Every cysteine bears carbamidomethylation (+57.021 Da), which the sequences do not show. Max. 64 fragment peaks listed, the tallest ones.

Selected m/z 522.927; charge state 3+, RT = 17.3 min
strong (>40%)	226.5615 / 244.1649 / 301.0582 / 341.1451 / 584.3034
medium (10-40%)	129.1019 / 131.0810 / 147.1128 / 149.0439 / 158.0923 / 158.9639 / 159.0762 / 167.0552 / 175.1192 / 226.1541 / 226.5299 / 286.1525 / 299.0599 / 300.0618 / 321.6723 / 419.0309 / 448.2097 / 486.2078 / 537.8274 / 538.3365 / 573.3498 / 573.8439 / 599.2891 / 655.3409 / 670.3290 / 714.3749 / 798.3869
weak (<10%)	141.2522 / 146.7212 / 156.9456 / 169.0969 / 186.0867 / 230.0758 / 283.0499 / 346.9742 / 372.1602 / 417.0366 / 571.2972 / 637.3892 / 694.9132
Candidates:
1. AYHNIAQNAPAGDPK (0.99)
Matched intensity: 44%; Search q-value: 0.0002; Precursor neutral mass: 1565.759 Da
Fragment assignments: 147.1128 -> y1; 244.1649 -> y2; 584.3034 -> y6; 655.3409 -> y7; 372.1602 -> b3; 486.2078 -> b4; 599.2891 -> b5; 670.3290 -> b6; 798.3869 -> b7; 129.1019 -> y1-H2O; 226.1541 -> y2-H2O; 448.2097 -> b8-NH3++; 571.2972 -> a5; 341.1451 -> internal PAGD

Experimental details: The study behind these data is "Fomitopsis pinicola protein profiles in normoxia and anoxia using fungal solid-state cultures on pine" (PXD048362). Organism: Fomitopsis pinicola. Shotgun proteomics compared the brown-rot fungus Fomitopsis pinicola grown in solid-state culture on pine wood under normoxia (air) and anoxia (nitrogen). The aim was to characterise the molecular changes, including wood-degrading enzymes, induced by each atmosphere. Digestion of the proteins employed trypsin. Instrument for these spectra: Orbitrap Exploris 480.